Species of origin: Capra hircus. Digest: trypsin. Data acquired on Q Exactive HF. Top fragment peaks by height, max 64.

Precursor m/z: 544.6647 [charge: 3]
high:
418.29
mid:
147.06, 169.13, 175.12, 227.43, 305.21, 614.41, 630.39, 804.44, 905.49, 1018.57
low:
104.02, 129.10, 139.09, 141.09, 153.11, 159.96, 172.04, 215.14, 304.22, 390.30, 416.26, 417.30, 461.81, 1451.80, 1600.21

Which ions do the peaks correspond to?
175.12,y1+
416.26,y3+
630.39,y5+
804.44,y6+
905.49,y7+
1018.57,y8+
418.29,b1+
614.41,b3+
390.30,a1+
215.14,internal-LT

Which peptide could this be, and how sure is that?
#1 (+304.21)-LPVLTC(+71.04)TLQLR - 90%

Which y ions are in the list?
y1, y3, y5, y6, y7 and y8.